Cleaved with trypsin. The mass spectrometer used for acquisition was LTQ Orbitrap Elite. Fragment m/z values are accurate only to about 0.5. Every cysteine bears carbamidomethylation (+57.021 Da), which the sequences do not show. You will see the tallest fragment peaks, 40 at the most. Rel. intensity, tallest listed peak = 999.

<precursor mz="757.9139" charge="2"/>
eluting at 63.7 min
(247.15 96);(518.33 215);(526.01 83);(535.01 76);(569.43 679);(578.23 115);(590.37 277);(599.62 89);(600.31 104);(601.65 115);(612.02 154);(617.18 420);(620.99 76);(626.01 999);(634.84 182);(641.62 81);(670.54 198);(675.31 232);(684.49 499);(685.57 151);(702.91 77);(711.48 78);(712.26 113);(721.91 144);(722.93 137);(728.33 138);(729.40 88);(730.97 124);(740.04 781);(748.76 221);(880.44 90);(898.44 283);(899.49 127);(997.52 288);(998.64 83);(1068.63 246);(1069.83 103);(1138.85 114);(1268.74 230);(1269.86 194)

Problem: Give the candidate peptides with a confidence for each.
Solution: EGGRTVGAGIVASIVE
Confidence: 99%
Runners-up: none

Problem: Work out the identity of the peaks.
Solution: 247.15 (y2+), 518.33 (y5+), 535.01 (b12++), 569.43 (b13-H2O++), 600.31 (b6+), 617.18 (y6+), 626.01 (b14-H2O++), 634.84 (b14++), 684.49 (b15++ or y15-H2O++), 711.48 (b8-NH3+), 728.33 (b8+), 748.76 (precursor-H2O++), 880.44 (b10-H2O+), 898.44 (b10+), 899.49 (b10+ iso1), 997.52 (b11+), 998.64 (b11+ iso1), 1068.63 (b12+), 1069.83 (b12+ iso1), 1268.74 (b14+), 1269.86 (b14+ iso1)

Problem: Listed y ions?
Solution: y2, y5 and y6.

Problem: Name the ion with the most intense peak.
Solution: m/z: 626.01 | Ion: b14-H2O++ | Description: the first 14 residues (EGGRTVGAGIVASI), charge 2+ after loss of water

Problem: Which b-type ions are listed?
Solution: b6, b8, b10, b11, b12 and b14.